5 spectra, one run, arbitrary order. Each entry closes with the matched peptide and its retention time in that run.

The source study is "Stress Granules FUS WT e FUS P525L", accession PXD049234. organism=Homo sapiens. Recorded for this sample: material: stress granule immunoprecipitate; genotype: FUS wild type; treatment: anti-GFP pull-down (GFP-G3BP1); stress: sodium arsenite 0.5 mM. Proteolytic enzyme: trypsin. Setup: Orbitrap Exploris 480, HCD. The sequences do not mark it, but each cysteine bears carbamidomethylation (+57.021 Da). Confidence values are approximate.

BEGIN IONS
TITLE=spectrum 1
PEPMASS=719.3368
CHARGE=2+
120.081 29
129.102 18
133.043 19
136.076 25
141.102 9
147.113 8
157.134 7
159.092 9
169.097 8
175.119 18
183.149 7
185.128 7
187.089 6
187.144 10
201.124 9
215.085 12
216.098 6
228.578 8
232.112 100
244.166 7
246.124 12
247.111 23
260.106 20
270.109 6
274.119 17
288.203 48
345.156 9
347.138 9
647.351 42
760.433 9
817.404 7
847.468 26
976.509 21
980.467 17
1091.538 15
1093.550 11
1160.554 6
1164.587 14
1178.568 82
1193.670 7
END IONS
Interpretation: CVSDESLPFDLR
How sure: 99%
Peak assignments: 120.08 is imm(F); 133.04 is a_1+; 175.12 is y_1+; 201.12 is internal SL; 232.11 is a_2+; 260.11 is b_2+; 288.20 is y_2+; 347.14 is b_3+; 647.35 is y_5+; 760.43 is y_6+; 847.47 is y_7+; 976.51 is y_8+; 1091.54 is y_9+; 1160.55 is y_10-H2O+; 1178.57 is y_10+
Eluted at 32.1 min

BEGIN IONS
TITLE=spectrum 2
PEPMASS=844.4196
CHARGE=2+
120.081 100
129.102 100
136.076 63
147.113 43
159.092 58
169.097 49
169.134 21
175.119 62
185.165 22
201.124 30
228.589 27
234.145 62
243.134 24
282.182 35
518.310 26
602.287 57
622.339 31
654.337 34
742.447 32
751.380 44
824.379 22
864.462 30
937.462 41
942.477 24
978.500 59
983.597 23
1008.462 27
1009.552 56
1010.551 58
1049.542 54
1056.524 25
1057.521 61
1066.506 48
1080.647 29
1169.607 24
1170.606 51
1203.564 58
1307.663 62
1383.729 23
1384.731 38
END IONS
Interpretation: [Gln->pyro-Glu]-QFLIHELNAFEESK
How sure: 99%
Peak assignments: 120.08 is imm(F); 129.10 is y_1-H2O+; 147.11 is y_1+; 234.15 is y_2+; 243.13 is internal EL; 602.29 is y_10++; 622.34 is b_5+; 751.38 is b_6+; 824.38 is y_7+; 864.46 is b_7+; 937.46 is y_8+; 978.50 is b_8+; 1049.54 is b_9+; 1066.51 is y_9+; 1203.56 is y_10+
Eluted at 41.0 min

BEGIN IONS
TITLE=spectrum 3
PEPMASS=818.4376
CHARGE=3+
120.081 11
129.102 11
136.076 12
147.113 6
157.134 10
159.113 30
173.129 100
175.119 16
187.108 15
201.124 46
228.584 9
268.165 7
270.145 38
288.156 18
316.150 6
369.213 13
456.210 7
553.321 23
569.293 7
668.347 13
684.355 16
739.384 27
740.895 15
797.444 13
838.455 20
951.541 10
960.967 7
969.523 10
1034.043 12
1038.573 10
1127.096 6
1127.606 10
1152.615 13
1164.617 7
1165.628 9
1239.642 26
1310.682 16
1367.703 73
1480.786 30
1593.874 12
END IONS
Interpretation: SISVEGSSLLIGASNSLVADHLQR
How sure: 99%
Peak assignments: 159.11 is internal SV-CO; 173.13 is a_2+; 175.12 is y_1+; 187.11 is internal SV; 201.12 is b_2+; 270.15 is b_3-H2O+; 288.16 is b_3+; 316.15 is internal SVE; 369.21 is b_4-H2O+; 553.32 is y_4+; 668.35 is y_5+; 684.36 is y_13++; 739.38 is y_6+; 740.90 is y_14++; 797.44 is y_15++; 838.46 is y_7+; 951.54 is y_8+; 969.52 is y_19++; 1034.04 is y_20++; 1038.57 is y_9+; 1127.10 is y_22++; 1127.61 is y_22++ iso1; 1152.62 is y_10+; 1239.64 is y_11+; 1310.68 is y_12+; 1367.70 is y_13+; 1480.79 is y_14+; 1593.87 is y_15+
Eluted at 35.9 min

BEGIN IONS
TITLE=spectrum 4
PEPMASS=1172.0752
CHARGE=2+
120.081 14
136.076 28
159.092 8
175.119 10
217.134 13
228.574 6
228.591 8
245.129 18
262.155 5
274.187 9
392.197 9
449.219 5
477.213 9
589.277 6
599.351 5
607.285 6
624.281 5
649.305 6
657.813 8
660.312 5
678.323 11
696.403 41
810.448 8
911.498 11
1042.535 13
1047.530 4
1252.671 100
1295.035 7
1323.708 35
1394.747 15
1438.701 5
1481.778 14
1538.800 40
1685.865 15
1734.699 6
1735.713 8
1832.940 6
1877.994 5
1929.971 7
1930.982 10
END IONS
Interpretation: YSYPFFGSAAPIMTNPPVEVR
How sure: 99%
Peak assignments: 120.08 is imm(F); 136.08 is imm(Y); 175.12 is y_1+; 217.13 is internal PF-CO; 245.13 is internal PF; 274.19 is y_2+; 392.20 is internal PFF; 449.22 is internal PFFG; 599.35 is y_5+; 607.29 is internal PFFGSA; 696.40 is y_6+; 810.45 is y_7+; 911.50 is y_8+; 1042.54 is y_9+; 1252.67 is y_11+; 1323.71 is y_12+; 1394.75 is y_13+; 1481.78 is y_14+; 1538.80 is y_15+; 1685.87 is y_16+; 1832.94 is y_17+
Eluted at 39.8 min

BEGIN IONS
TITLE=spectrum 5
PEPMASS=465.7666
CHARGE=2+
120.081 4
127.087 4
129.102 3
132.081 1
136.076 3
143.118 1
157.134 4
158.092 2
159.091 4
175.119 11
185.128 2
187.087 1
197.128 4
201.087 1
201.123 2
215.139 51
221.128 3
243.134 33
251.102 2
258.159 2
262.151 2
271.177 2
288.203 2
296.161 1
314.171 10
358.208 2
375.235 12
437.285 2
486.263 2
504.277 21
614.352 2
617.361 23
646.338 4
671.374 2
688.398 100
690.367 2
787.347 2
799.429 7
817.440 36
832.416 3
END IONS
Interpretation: LEALESLR
How sure: 99%
Peak assignments: 157.13 is internal AL-CO; 158.09 is y_1-NH3+; 175.12 is y_1+; 185.13 is internal AL; 201.09 is internal EA; 201.12 is internal SL; 215.14 is a_2+; 243.13 is b_2+; 271.18 is y_2-NH3+; 288.20 is y_2+; 296.16 is b_3-H2O+; 314.17 is b_3+; 358.21 is y_3-NH3+; 375.24 is y_3+; 486.26 is y_4-H2O+; 504.28 is y_4+; 617.36 is y_5+; 671.37 is y_6-NH3+; 688.40 is y_6+; 799.43 is y_7-H2O+; 817.44 is y_7+
Eluted at 24.6 min